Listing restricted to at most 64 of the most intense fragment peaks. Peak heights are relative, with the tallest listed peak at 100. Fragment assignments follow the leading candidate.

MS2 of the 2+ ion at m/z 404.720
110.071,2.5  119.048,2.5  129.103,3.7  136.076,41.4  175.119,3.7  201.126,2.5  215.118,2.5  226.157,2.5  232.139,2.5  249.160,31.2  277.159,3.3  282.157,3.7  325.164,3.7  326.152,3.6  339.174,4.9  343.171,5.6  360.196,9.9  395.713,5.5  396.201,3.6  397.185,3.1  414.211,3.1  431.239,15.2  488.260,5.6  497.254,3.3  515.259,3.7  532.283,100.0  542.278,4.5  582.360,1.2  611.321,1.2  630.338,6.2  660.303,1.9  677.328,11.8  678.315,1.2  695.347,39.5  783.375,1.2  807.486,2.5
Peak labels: 175.119: y1 +R | 232.139: y2 +G | 360.196: y3 +Q | 431.239: y4 +A | 532.283: y5 +T | 695.347: y6 +Y | 277.159: b2 +LY | 215.118: y2-17 | 343.171: y3-17 | 414.211: y4-17 | 515.259: y5-17 | 677.328: y6-18 | 678.315: y6-17 | 339.174: y6-18^2 | 249.160: a2 | 395.713: parent-18^2 | 396.201: parent-17^2 | 136.076: Y immonium
Shortlist:
#1 LYTAQGR (99%)
Modifications: none | Chemical formula: C35H57N11O11 | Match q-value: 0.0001 | Organism: Oryctolagus cuniculus | Neutral mass: 807.425 Da | Residues whose order the peaks leave open: none

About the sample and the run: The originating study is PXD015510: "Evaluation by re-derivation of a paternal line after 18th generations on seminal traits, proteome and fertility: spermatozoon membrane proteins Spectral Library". The material is from Oryctolagus cuniculus cuniculus. The sample: strain: paternal line R; material: spermatozoa. Proteolysis: trypsin. The experiment used TripleTOF 5600 as its mass spectrometer.